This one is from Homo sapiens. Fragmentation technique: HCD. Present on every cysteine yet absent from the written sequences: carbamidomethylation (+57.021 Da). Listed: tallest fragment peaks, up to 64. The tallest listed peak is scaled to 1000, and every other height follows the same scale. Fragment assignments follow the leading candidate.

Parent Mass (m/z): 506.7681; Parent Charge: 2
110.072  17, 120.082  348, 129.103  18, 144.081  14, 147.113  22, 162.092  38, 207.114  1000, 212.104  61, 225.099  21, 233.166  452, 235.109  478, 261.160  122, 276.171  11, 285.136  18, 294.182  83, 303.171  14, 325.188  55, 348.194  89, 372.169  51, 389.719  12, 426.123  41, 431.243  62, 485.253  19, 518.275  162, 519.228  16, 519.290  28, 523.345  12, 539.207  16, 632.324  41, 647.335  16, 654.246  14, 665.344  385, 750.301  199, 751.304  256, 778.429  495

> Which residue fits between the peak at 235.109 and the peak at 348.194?
The spacing comes out at 113.085. That corresponds to leucine or isoleucine (L/I), residue mass 113.084.

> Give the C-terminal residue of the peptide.
K, that is, lysine.

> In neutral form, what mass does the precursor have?
1011.522 Da. Working: subtract the proton mass 1.00728 from the m/z, then multiply by 2.

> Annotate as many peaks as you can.
Imm-H = 110.072, Imm-F = 120.082, y1-H2O = 129.103, y1 = 147.113, a2 = 207.114, SH internal = 225.099, FL-CO internal = 233.166, b2 = 235.109, FL internal = 261.160, y2-H2O = 276.171, HF internal = 285.136, y2 = 294.182, b3 = 348.194, FSH internal = 372.169, y6^2 = 389.719, y3 = 431.243, LFSH internal = 485.253, y4 = 518.275, y5-H2O = 647.335, y5 = 665.344, y6 = 778.429

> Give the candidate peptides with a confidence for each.
SFLFSHFK (confidence 99%)

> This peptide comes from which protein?
Ral GTPase-activating protein subunit alpha-1 (RALGAPA1, Q6GYQ0), residues 238 to 245.

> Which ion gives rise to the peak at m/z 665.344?
Identity of m/z 665.344: y5 - the last 5 residues (FSHFK), charge 1+.